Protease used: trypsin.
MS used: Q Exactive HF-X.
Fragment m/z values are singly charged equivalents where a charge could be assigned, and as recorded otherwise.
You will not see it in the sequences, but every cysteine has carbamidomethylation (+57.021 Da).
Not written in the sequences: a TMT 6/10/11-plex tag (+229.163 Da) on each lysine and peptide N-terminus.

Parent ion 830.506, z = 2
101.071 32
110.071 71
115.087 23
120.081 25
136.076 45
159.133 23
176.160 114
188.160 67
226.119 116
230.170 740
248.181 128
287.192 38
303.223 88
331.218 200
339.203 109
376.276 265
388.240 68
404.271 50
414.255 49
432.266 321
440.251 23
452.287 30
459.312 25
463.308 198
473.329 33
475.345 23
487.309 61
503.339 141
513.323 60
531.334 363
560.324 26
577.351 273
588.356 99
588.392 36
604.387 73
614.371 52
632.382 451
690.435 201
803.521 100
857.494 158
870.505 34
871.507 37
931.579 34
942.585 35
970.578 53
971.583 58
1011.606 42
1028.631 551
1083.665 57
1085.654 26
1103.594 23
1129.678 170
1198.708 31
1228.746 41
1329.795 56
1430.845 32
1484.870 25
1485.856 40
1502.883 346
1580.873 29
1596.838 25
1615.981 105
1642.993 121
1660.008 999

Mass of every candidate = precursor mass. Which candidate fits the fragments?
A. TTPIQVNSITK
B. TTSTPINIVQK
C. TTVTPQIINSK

C, that is, TTVTPQIINSK. Matched b and y ion counts: 5 for A, 5 for B and 17 for C.

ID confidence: high
Peak assignments:
- 101.071: immonium Q
- 226.119: int(PQ)
- 230.170: intact tag
- 303.223: a1
- 331.218: b1
- 339.203: int(PQI)
- 376.276: y1
- 404.271: a2
- 414.255: b2-H2O
- 432.266: b2
- 440.251: int(TPQI)
- 452.287: int(PQII)
- 463.308: y2
- 503.339: a3
- 513.323: b3-H2O
- 531.334: b3
- 560.324: y3-NH3
- 577.351: y3
- 604.387: a4
- 614.371: b4-H2O
- 632.382: b4
- 690.435: y4
- 803.521: y5
- 857.494: b6
- 931.579: y6
- 942.585: a7
- 970.578: b7
- 971.583: b7 isotope
- 1011.606: y7-NH3
- 1028.631: y7
- 1083.665: b8
- 1129.678: y8
- 1228.746: y9
- 1329.795: y10
- 1660.008: precursor